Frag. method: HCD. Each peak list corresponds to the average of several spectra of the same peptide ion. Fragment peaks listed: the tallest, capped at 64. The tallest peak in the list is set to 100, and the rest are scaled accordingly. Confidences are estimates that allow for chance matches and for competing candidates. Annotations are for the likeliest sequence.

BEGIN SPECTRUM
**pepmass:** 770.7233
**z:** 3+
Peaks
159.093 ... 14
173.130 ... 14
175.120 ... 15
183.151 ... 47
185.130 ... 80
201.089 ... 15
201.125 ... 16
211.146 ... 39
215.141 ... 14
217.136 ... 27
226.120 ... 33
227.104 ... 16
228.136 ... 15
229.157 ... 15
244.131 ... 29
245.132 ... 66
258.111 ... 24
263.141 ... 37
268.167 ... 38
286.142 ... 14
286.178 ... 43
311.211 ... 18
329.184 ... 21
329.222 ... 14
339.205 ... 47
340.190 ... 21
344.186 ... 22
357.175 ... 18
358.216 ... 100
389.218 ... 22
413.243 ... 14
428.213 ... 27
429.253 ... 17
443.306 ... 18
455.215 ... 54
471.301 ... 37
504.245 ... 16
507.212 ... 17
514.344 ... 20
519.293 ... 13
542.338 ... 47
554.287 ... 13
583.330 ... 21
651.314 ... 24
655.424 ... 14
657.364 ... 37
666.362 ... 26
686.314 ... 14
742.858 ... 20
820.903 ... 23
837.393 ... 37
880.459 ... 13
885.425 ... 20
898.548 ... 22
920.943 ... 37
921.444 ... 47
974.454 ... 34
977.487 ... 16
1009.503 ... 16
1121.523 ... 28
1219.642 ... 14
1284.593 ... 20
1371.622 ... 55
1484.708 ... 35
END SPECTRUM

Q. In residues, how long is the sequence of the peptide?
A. A total of 20 residues.

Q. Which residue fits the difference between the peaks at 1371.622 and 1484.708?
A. The step is 113.086; leucine or isoleucine (L/I) has residue mass 113.084 and matches it.

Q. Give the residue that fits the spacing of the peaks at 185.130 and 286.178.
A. Observed 101.048, residue mass 101.048, matched to threonine (T).

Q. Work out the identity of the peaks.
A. 159.093 = imm W | 185.130 = b2 | 226.120 = internal ATA-H2O | 244.131 = internal ATA | 258.111 = internal AEG | 268.167 = b3-H2O | 286.142 = internal EGV | 286.178 = b3 | 339.205 = b4-H2O | 357.175 = internal AEGV | 389.218 = y3 | 504.245 = y4 | 651.314 = y5 | 686.314 = y10++ | 742.858 = y11++ | 820.903 = y13++ | 837.393 = y6 | 885.425 = y14++ | 920.943 = y15++ | 921.444 = y15++ M+1 | 974.454 = y7 | 977.487 = y16++ | 1009.503 = b18-H2O++ | 1121.523 = y8 | 1284.593 = y9 | 1371.622 = y10 | 1484.708 = y11

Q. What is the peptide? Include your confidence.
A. IATAIAEGVISYFHWFDNQK
Reliability: 99%
Competing matches: none

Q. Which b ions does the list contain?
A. b2 and b3.

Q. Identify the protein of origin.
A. N-acetylmuramoyl-L-alanine amidase AmiA (amiA, P36548), residues 264 to 283.

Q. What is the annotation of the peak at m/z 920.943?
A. You are looking at y15++ at m/z 920.943, which corresponds to the last 15 residues (AEGVISYFHWFDNQK), charge 2+.

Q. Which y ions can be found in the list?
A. y3, y4, y5, y6, y7, y8, y9, y10, y11, y13, y14, y15 and y16.